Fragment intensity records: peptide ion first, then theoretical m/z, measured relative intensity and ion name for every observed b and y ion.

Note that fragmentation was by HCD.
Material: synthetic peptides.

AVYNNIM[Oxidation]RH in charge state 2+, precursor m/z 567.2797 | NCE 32
mz 156.077 abund 58 = y1+
mz 171.113 abund 50 = b2+
mz 312.178 abund 19 = y2+
mz 334.176 abund 9 = b3+
mz 343.674 abund 5 = y5++
mz 400.695 abund 25 = y6++
mz 448.219 abund 2 = b4+
mz 459.213 abund 32 = y3+
mz 482.227 abund 100 = y7++
mz 531.761 abund 17 = y8++
mz 562.262 abund 6 = b5+
mz 572.297 abund 22 = y4+
mz 675.346 abund 4 = b6+
mz 686.340 abund 38 = y5+
mz 800.383 abund 62 = y6+
mz 963.447 abund 80 = y7+
mz 978.483 abund 10 = b8+

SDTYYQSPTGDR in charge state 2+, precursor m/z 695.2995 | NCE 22
mz 175.119 abund 5 = y1+
mz 203.066 abund 8 = b2+
mz 290.146 abund 2 = y2+
mz 304.114 abund 33 = b3+
mz 347.167 abund 6 = y3+
mz 380.683 abund 1 = y7++
mz 448.215 abund 3 = y4+
mz 462.215 abund 5 = y8++
mz 467.177 abund 26 = b4+
mz 543.746 abund 11 = y9++
mz 545.268 abund 56 = y5+
mz 594.270 abund 26 = y10++
mz 630.241 abund 29 = b5+
mz 632.300 abund 100 = y6+
mz 651.784 abund 1 = y11++
mz 758.299 abund 21 = b6+
mz 760.358 abund 71 = y7+
mz 845.331 abund 14 = b7+
mz 923.422 abund 81 = y8+
mz 942.384 abund 1 = b8+
mz 1043.432 abund 1 = b9+
mz 1086.485 abund 19 = y9+
mz 1100.453 abund 1 = b10+
mz 1187.533 abund 4 = y10+
mz 1215.480 abund 1 = b11+

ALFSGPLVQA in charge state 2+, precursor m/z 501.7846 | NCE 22
mz 185.128 abund 81 = b2+
mz 218.114 abund 76 = y2+
mz 332.197 abund 27 = b3+
mz 584.340 abund 31 = y6+
mz 671.372 abund 21 = y7+
mz 686.387 abund 100 = b7+
mz 785.456 abund 91 = b8+
mz 818.441 abund 60 = y8+
mz 913.514 abund 32 = b9+

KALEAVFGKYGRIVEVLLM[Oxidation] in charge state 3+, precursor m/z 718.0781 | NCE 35
mz 166.053 abund 100 = y1+
mz 200.139 abund 4 = b2+
mz 279.137 abund 33 = y2+
mz 313.223 abund 5 = b3+
mz 442.266 abund 3 = b4+
mz 513.303 abund 5 = b5+
mz 612.372 abund 11 = b6+
mz 660.875 abund 2 = b12++
mz 717.417 abund 7 = b13++
mz 759.440 abund 5 = b7+
mz 766.951 abund 8 = b14++
mz 816.461 abund 3 = b8+
mz 831.472 abund 42 = b15++
mz 832.485 abund 5 = y7+
mz 881.007 abund 47 = b16++
mz 937.549 abund 32 = b17++
mz 944.556 abund 4 = b9+
mz 994.091 abund 8 = b18++

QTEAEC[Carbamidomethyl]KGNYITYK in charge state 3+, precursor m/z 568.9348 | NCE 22
mz 147.113 abund 7 = y1+
mz 230.114 abund 11 = b2+
mz 262.658 abund 2 = y4++
mz 310.176 abund 7 = y2+
mz 344.189 abund 5 = y5++
mz 359.156 abund 2 = b3+
mz 401.211 abund 1 = y6++
mz 411.224 abund 22 = y3+
mz 429.721 abund 2 = y7++
mz 430.193 abund 1 = b4+
mz 493.769 abund 13 = y8++
mz 524.308 abund 17 = y4+
mz 573.784 abund 100 = y9++
mz 591.248 abund 1 = b10++
mz 638.306 abund 68 = y10++
mz 647.790 abund 1 = b11++
mz 673.824 abund 81 = y11++
mz 687.371 abund 12 = y5+
mz 719.266 abund 1 = b6+
mz 738.345 abund 52 = y12++
mz 779.846 abund 3 = b13++
mz 788.869 abund 18 = y13++
mz 801.414 abund 4 = y6+
mz 858.436 abund 11 = y7+
mz 986.531 abund 1 = y8+

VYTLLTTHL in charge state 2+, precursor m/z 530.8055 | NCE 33
mz 132.102 abund 7 = y1+
mz 263.139 abund 52 = b2+
mz 269.161 abund 83 = y2+
mz 349.216 abund 1 = y6++
mz 364.187 abund 22 = b3+
mz 370.208 abund 34 = y3+
mz 465.258 abund 1 = b8++
mz 471.256 abund 52 = y4+
mz 477.271 abund 2 = b4+
mz 584.340 abund 64 = y5+
mz 697.424 abund 38 = y6+
mz 798.472 abund 100 = y7+
mz 929.509 abund 2 = b8+
mz 961.535 abund 18 = y8+